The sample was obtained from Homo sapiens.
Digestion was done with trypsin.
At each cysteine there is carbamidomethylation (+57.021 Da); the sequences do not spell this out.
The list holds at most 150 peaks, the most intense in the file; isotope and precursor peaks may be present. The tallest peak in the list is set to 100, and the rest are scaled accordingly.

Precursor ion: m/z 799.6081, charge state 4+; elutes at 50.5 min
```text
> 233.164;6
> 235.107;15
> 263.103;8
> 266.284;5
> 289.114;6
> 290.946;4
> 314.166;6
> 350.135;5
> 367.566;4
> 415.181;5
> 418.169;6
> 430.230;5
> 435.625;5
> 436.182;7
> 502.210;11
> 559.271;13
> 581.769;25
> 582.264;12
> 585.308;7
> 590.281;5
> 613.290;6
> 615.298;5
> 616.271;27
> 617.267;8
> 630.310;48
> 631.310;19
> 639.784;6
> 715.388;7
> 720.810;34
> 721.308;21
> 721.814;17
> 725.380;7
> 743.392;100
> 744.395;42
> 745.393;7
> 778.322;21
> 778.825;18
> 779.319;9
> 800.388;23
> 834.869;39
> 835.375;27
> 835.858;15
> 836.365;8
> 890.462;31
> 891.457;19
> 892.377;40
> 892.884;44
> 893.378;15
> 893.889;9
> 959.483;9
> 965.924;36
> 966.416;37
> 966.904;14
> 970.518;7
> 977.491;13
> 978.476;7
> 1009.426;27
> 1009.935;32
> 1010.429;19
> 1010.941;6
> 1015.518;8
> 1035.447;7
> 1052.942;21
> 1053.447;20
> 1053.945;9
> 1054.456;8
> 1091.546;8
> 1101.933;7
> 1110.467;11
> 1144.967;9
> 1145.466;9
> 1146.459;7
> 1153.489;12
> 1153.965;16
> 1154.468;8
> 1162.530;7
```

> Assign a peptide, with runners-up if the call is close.
KSDVEAIFSNSSFDLDYDFQRDYYDR
ID confidence: 99%

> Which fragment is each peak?
743.39,b7
630.31,b6
892.88,y13(2+)+i
744.40,b7+i
892.38,y13(2+)
834.87,y12(2+)
965.92,y14(2+)
720.81,y10(2+)
1009.94,y15(2+)+i
890.46,b8
835.38,y12(2+)+i
616.27,y4
1009.43,y15(2+)
581.77,y8(2+)
778.32,y11(2+)
721.31,y10(2+)+i
1052.94,y16(2+)
1053.45,y16(2+)+i
891.46,b8+i
1010.43,y15(2+)+2i
631.31,b6+i
778.83,y11(2+)+i
721.81,y10(2+)+2i
235.11,int(FS)
893.38,y13(2+)+2i
559.27,b5
977.49,b9
1153.49,y18(2+)
1053.95,y16(2+)+2i
959.48,b9-H2O
1144.97,y18-NH3(2+)
1145.47,y18-NH3(2+)+i
1091.55,b10
263.10,int(FD)
745.39,b7+2i
1162.53,y8
725.38,b7-H2O
436.18,y3-NH3
289.11,int(SNS)
613.29,b6-NH3
415.18,int(DVEA)
430.23,b4
350.14,int(SFD)

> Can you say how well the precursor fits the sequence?
-2.3 ppm, based on a calculated m/z of 799.6099.

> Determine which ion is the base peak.
Ion b7 is the peak at m/z 743.392: the first 7 residues (KSDVEAI), charge 1+.